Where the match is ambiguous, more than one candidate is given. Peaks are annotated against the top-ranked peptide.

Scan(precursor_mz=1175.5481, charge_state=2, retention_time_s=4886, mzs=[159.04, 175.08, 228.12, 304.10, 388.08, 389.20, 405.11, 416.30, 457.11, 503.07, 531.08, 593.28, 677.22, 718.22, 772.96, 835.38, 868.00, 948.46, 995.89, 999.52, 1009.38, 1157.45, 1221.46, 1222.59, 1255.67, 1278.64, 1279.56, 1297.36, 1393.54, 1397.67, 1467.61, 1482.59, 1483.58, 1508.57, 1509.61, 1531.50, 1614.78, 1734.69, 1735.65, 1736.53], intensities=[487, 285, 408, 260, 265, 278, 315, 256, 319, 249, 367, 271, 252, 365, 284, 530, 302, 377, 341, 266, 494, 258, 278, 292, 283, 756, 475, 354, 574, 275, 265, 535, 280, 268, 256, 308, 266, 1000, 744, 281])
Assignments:
159.04	imm W
175.08	y(1)
228.12	b(2)
304.10	y(2)
677.22	y(5)
835.38	y(7)
868.00	y(16)++
948.46	y(8)
1221.46	y(11)
1278.64	y(12)
1279.56	y(12) 13C
1393.54	y(13)
1508.57	y(14)
1509.61	y(14) 13C
1734.69	y(16)
1735.65	y(16) 13C
Candidate: LNWSDPEDDGGSEITGFIIER, probability 99%
Formula: C102H152N26O38
Intensity explained: 49%
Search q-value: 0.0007
Protein match: Titin (TTN, Q8WZ42)
Location: 16142-16162
Taxon: Homo sapiens
Neutral mass: 2349.082 Da
Order not fixed by the main ion series: L1-N2, W3-D5, P6-E7, G11-E13, T15-G16, F17-I19

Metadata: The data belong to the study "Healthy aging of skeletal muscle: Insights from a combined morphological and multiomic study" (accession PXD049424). The sample analysed here came from Homo sapiens. Enzyme used for proteolysis: trypsin. The fragmentation method was HCD, and the measurements were made on Orbitrap Fusion Lumos. The fragment scans are low resolution (about ±0.5 m/z).